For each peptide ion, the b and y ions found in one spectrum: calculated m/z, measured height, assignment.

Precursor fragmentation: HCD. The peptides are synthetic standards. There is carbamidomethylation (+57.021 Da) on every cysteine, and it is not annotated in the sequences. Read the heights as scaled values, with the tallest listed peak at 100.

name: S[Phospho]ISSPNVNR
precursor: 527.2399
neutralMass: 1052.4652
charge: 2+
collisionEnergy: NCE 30
mz: [175.119, 281.090, 289.162, 300.167, 343.683, 368.122, 388.230, 502.273, 599.326, 686.358, 773.390]
intensity: [5, 9, 8, 8, 2, 4, 3, 5, 100, 29, 55]
ion: ["y1", "b2", "y2", "y5 2+", "y6 2+", "b3", "y3", "y4", "y5", "y6", "y7"]

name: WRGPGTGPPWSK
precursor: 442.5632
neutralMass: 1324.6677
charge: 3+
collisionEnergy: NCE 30
mz: [147.113, 234.145, 277.645, 307.668, 328.169, 336.179, 343.188, 356.680, 400.209, 420.224, 497.262, 517.277, 554.283, 570.301, 614.330, 655.331, 671.351, 712.353, 772.399, 829.420]
intensity: [26, 21, 5, 48, 2, 4, 7, 4, 14, 14, 1, 100, 23, 6, 59, 9, 35, 40, 4, 4]
ion: ["y1", "y2", "b5 2+", "y5 2+", "b6 2+", "y6 2+", "b2", "b7 2+", "b3", "y3", "b4", "y4", "b5", "y11 2+", "y5", "b6", "y6", "b7", "y7", "y8"]

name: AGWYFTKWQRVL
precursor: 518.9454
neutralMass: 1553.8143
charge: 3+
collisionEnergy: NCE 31
mz: [129.066, 132.102, 231.170, 315.145, 351.208, 387.271, 415.256, 465.780, 515.330, 539.314, 620.846, 701.409, 713.885, 742.396, 829.504, 930.552, 1077.620, 1240.684]
intensity: [12, 16, 2, 14, 2, 9, 14, 24, 21, 55, 100, 51, 23, 43, 14, 19, 9, 3]
ion: ["b2", "y1", "y2", "b3", "y5 2+", "y3", "y6 2+", "y7 2+", "y4", "y8 2+", "y9 2+", "y5", "y10 2+", "y11 2+", "y6", "y7", "y8", "y9"]

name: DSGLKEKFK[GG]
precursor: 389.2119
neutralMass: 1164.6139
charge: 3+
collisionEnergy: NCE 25
mz: [203.066, 260.088, 261.156, 373.172, 397.232, 408.224, 453.240, 453.774, 482.285, 525.801, 536.319, 630.309, 665.362, 758.404, 793.457, 905.473]
intensity: [19, 5, 6, 4, 8, 5, 4, 100, 31, 18, 3, 4, 6, 4, 4, 4]
ion: ["b2", "b3", "y1", "b4", "y5 2+", "y2", "b8 2+", "y6 2+", "y7 2+", "y8 2+", "y3", "b6", "y4", "b7", "y5", "b8"]

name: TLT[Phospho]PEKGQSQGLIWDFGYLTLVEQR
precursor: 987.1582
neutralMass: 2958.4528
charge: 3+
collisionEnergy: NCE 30
mz: [175.119, 215.139, 303.178, 396.153, 432.220, 531.289, 604.271, 644.373, 660.813, 717.355, 745.420, 810.395, 858.504, 867.909, 935.423, 1021.568, 1078.589, 1150.514, 1207.535, 1225.658, 1320.620, 1340.684, 1433.704, 1526.764]
intensity: [6, 18, 18, 18, 46, 38, 46, 36, 30, 15, 92, 12, 73, 15, 9, 39, 100, 11, 19, 54, 26, 54, 28, 52]
ion: ["y1", "b2", "y2", "b3", "y3", "y4", "b11 2+", "y5", "b12 2+", "b13 2+", "y6", "b14 2+", "y7", "b15 2+", "b8", "y8", "y9", "b10", "b11", "y10", "b12", "y11", "b13", "y12"]

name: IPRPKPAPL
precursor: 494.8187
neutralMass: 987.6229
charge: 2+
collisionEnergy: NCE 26
mz: [132.102, 229.155, 300.192, 345.227, 367.245, 380.745, 397.245, 429.271, 438.277, 592.393, 622.392, 689.446, 760.483, 778.493, 857.536, 875.546]
intensity: [4, 100, 3, 4, 5, 7, 6, 19, 34, 18, 3, 4, 96, 1, 1, 11]
ion: ["y1", "y2", "y3", "b6 2+", "b3", "b7 2+", "y4", "b8 2+", "y8 2+", "b5", "y6", "b6", "b7", "y7", "b8", "y8"]

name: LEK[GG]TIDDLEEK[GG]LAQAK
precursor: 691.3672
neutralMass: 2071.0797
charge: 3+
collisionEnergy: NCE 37
mz: [147.113, 218.150, 243.134, 346.208, 386.737, 417.246, 451.259, 485.272, 530.330, 586.320, 699.404, 772.468, 814.430, 901.510, 929.457, 1030.553, 1042.542, 1143.637, 1171.584, 1258.664, 1300.627, 1373.691, 1486.775, 1587.822]
intensity: [33, 58, 30, 38, 6, 100, 3, 50, 85, 13, 11, 39, 6, 44, 26, 27, 6, 5, 4, 8, 4, 10, 4, 3]
ion: ["y1", "y2", "b2", "y3", "y6 2+", "y4", "y7 2+", "b3", "y5", "b4", "b5", "y6", "b6", "y7", "b7", "y8", "b8", "y9", "b9", "y10", "b10", "y11", "y12", "y13"]

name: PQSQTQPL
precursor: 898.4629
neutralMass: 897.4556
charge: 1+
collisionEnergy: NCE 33
mz: [132.102, 226.119, 229.155, 313.151, 357.213, 441.209, 542.257, 670.315, 767.368]
intensity: [6, 100, 35, 51, 3, 78, 40, 86, 8]
ion: ["y1", "b2", "y2", "b3", "y3", "b4", "b5", "b6", "b7"]

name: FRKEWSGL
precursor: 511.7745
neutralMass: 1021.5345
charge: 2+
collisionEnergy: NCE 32
mz: [132.102, 189.123, 276.155, 281.161, 304.177, 374.200, 417.716, 432.272, 438.240, 446.227, 462.235, 561.314, 747.394, 834.426, 875.473, 891.447]
intensity: [83, 96, 38, 4, 25, 38, 73, 17, 8, 65, 7, 100, 98, 58, 22, 60]
ion: ["y1", "y2", "y3", "b4 2+", "b2", "b5 2+", "b6 2+", "b3", "y7 2+", "b7 2+", "y4", "b4", "b5", "b6", "y7", "b7"]

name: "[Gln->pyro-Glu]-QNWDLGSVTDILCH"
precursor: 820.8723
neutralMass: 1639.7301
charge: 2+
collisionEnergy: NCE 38
mz: [156.077, 226.082, 316.107, 412.162, 429.191, 527.188, 542.276, 640.273, 657.302, 697.294, 758.350, 857.419, 944.451, 1001.472, 1114.556, 1229.583]
intensity: [100, 13, 85, 53, 41, 63, 12, 5, 11, 5, 14, 4, 4, 14, 2, 1]
ion: ["y1", "b2", "y2", "b3", "y3", "b4", "y4", "b5", "y5", "b6", "y6", "y7", "y8", "y9", "y10", "y11"]

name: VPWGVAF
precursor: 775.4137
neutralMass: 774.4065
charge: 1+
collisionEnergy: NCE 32
mz: [166.086, 197.128, 237.123, 383.208, 440.229, 539.298, 610.335, 676.345]
intensity: [6, 35, 8, 13, 100, 37, 19, 24]
ion: ["y1", "b2", "y2", "b3", "b4", "b5", "b6", "y6"]